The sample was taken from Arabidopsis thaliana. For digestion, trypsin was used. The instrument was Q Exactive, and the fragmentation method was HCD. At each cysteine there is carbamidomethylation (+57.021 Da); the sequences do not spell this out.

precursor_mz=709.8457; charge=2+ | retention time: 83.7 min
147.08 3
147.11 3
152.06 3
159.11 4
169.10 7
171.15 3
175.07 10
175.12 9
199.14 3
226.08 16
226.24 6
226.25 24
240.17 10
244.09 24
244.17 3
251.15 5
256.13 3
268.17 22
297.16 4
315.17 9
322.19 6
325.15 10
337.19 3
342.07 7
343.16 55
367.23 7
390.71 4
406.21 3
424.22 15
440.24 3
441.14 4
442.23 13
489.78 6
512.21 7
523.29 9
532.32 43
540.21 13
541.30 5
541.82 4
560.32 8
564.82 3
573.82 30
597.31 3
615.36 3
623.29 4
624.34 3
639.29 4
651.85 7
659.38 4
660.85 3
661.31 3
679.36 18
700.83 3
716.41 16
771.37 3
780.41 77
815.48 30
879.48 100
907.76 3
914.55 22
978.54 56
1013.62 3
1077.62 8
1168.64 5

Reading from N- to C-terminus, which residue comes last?
It is arginine (R).

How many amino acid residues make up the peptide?
12 residues long.

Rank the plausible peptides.
SSS[+79.9663]VVVTM[+15.9949]PLFR - near certain

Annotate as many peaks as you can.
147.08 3 a2
147.11 3 ?
152.06 3 ?
159.11 4 ?
169.10 7 ?
171.15 3 VV-CO internal
175.07 10 b2
175.12 9 y1
199.14 3 VV internal
226.08 16 ?
226.24 6 ?
226.25 24 ?
240.17 10 ?
244.09 24 b3-H3PO4
244.17 3 ?
251.15 5 ?
256.13 3 ?
268.17 22 ?
297.16 4 ?
315.17 9 ?
322.19 6 y2
325.15 10 ?
337.19 3 ?
342.07 7 b3
343.16 55 b4-H3PO4
367.23 7 ?
390.71 4 y6++
406.21 3 ?
424.22 15 ?
440.24 3 y7++
441.14 4 b4
442.23 13 b5-H3PO4
489.78 6 y8++
512.21 7 a5
523.29 9 ?
532.32 43 y4
540.21 13 b5
541.30 5 b6-H3PO4
541.82 4 ?
560.32 8 ?
564.82 3 ?
573.82 30 y10-H3PO4++
597.31 3 ?
615.36 3 y5-CH4SO
623.29 4 ?
624.34 3 ?
639.29 4 ?
651.85 7 ?
659.38 4 ?
660.85 3 prec-H3PO4++
661.31 3 ?
679.36 18 y5
700.83 3 prec-H2O++
716.41 16 y6-CH4SO
771.37 3 ?
780.41 77 y6
815.48 30 y7-CH4SO
879.48 100 y7
907.76 3 ?
914.55 22 y8-CH4SO
978.54 56 y8
1013.62 3 y9-CH4SO
1077.62 8 y9
1168.64 5 ?